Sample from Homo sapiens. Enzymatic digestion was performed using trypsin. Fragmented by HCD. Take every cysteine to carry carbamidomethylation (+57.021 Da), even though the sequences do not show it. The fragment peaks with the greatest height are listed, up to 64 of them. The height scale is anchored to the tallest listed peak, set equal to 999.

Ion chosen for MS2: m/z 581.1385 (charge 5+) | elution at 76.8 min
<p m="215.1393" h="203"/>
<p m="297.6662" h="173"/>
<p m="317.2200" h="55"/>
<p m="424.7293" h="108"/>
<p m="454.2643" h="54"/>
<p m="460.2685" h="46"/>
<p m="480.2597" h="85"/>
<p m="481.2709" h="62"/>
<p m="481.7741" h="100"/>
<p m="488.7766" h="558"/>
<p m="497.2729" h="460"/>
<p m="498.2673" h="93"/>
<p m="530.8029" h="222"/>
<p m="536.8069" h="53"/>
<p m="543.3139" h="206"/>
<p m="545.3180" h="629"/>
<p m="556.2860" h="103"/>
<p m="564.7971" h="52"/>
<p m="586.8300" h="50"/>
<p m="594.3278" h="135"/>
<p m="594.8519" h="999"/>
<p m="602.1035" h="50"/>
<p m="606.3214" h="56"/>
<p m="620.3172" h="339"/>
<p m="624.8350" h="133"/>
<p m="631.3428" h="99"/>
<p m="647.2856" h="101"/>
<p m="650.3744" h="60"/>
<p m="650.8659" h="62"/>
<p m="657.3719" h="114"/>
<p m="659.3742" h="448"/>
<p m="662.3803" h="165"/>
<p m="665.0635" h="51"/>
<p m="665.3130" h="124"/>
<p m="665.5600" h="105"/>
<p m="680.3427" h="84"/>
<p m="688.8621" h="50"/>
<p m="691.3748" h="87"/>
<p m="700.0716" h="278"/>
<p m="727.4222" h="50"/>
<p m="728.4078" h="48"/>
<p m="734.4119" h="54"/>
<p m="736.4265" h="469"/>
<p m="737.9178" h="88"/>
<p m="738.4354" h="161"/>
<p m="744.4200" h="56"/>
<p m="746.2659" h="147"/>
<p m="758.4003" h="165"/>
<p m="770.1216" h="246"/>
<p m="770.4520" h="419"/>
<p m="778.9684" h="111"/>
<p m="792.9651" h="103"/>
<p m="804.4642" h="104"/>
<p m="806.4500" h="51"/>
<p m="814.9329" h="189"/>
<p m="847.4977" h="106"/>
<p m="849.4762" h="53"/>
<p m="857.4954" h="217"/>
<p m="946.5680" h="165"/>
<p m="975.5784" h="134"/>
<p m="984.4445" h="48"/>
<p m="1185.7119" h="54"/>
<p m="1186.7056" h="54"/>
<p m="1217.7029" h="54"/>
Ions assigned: y_7^2 = 460.2685; y_8^2 = 488.7766; y_9^2 = 545.3180; y_10^2 = 594.8519; y_11^2 = 659.3742; y_18^3 = 662.3803; y_19^3 = 700.0716; y_21^3 = 770.1216; b_4 = 497.2729; b_5 = 594.3278; b_5^2 = 297.6662; b_6 = 691.3748; b_7 = 804.4642; b_14^2 = 736.4265; b_15^2 = 792.9651; b_16^2 = 857.4954; y_8-NH3^2 = 480.2597; y_9-NH3^2 = 536.8069; y_11-H2O^2 = 650.3744; y_11-NH3^2 = 650.8659; b_14-H2O^2 = 727.4222; y_21^3 iso1 = 770.4520
Candidate peptides:
#1 (+43.01)-DKPLPPLLARVGGNIEVLGFNARQRK (prob. 90%)
Intensity explained: 57%
Order not shown by the fragments: D1-L4, A9-N14, F20-K26